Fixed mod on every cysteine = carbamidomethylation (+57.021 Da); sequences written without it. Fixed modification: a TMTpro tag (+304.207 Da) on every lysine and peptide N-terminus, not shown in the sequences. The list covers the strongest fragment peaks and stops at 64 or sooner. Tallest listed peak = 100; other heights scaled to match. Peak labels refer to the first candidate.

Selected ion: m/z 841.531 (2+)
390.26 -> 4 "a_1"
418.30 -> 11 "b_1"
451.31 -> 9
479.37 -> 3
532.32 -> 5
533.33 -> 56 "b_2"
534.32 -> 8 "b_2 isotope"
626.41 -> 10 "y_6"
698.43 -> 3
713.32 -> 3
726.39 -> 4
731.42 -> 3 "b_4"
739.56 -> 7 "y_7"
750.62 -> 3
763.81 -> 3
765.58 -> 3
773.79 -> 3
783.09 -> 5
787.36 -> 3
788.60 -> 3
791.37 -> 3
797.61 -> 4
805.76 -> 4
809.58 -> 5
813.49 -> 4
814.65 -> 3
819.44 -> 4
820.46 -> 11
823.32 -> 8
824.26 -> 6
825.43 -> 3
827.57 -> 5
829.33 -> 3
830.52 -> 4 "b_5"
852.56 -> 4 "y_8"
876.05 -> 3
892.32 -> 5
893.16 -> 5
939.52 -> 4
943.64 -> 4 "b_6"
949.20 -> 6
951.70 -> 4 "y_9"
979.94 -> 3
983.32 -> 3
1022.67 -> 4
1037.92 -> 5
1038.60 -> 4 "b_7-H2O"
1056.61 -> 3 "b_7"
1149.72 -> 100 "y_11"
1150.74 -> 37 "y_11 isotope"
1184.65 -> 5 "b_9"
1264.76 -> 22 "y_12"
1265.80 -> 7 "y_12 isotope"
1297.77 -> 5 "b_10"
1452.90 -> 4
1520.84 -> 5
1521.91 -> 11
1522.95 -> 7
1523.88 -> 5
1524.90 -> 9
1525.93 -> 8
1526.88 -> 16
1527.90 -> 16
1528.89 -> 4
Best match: IDPTVLLGALPLR
Match probability: 0.99
Next best: -
Monoisotopic mass: 1681.0463 Da; Intensity explained: 56%; Cleavages seen: 8 of 12; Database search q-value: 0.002; Source protein: Phosphatidylglycerophosphatase and protein-tyrosine phosphatase 1 (PTPMT1, Q8WUK0); Location: 41-53; Species: Homo sapiens; Observed mass: 1681.047 Da; Residues the ladder does not order: P3-T4, G8-A9, P11-R13

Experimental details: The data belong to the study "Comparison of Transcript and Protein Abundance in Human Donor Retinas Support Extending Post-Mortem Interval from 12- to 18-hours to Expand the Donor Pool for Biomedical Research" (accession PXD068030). Sample organism: Homo sapiens. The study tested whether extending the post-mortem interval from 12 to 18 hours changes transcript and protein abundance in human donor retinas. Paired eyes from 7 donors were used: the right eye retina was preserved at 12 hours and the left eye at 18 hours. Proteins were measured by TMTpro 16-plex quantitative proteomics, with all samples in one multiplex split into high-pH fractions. Digestion: trypsin. Setup: Orbitrap Eclipse, CID. The fragment scans are low resolution (about ±0.5 m/z).